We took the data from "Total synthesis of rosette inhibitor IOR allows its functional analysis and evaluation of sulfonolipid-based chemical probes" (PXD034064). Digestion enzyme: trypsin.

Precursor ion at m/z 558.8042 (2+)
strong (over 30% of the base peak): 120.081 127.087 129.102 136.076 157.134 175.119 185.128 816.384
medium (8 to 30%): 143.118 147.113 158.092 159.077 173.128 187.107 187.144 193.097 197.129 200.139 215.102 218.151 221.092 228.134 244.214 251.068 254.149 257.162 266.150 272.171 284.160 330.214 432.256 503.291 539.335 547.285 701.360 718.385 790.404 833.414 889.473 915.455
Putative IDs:
  ALVDK[Carbamyl]DASVR, strong, 90%
PTMs: carbamylation on K5 | Theoretical neutral mass: 1115.5935 Da | Cleavages seen: 6 of 9 | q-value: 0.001 | Protein's organism: Salpingoeca rosetta | Neutral mass: 1115.594 Da | Residues the ladder does not order: A1-L2, A7-V9
Annotation: 157.134 a2, 158.092 y1-17, 159.077 internal AS, 175.119 y1, 185.128 b2, 187.107 internal SV, 215.102 internal VD, 257.162 y2-17, 432.256 y4, 547.285 y5, 701.360 y6-17, 718.385 y6, 816.384 y7-17, 833.414 y7, 915.455 y8-17